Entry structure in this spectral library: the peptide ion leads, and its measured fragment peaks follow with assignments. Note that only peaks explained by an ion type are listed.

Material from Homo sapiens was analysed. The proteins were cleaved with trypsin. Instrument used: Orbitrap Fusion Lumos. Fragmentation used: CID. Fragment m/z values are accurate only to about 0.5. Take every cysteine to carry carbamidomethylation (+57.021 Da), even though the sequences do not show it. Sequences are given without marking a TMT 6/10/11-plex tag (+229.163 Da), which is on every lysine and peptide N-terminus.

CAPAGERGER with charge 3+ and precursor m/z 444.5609
158.09(3%) "y1-NH3"
175.12(25%) "y1"
259.23(27%) "y4 2+ or y7 3+"
352.21(3%) "y6 2+"
361.22(17%) "y3"
390.26(22%) "b1"
435.98(57%) "y8 2+"
438.63(35%) "p-H2O 3+"
461.25(70%) "b2"
462.17(12%) "b2 M+1"
471.94(20%) "y9 2+"
486.33(13%) "b7 2+"
500.28(9%) "y4-NH3"
514.81(9%) "b8 2+"
579.29(100%) "b9 2+"
629.37(23%) "b4"
630.33(5%) "b4 M+1"
686.37(40%) "b5"
687.31(8%) "b5 M+1"
757.36(11%) "y7-NH3"
815.41(14%) "b6"
816.48(4%) "b6 M+1"
854.46(6%) "y8-NH3"
Conf.: near certain

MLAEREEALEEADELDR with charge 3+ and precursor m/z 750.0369
361.14(3%) "b1"
403.29(4%) "y3"
532.21(25%) "y4"
533.20(7%) "y4 M+1"
647.37(3%) "y5"
674.36(9%) "b4"
675.47(4%) "b4 M+1"
701.60(18%) "b10 2+"
718.33(14%) "y6"
719.47(4%) "y6 M+1"
766.05(14%) "b11 2+"
788.12(14%) "y13 2+"
829.39(3%) "y7-H2O"
847.42(8%) "y7"
848.41(3%) "y7 M+1"
859.23(100%) "b13 2+"
923.76(31%) "b14 2+"
942.44(2%) "b6-NH3"
944.85(8%) "y16 2+"
976.49(5%) "y8"
977.44(4%) "y8 M+1"
1037.81(69%) "b16 2+"
1089.51(4%) "y9"
1090.51(3%) "y9 M+1"
1160.64(8%) "y10"
1161.66(3%) "y10 M+1"
Conf.: near certain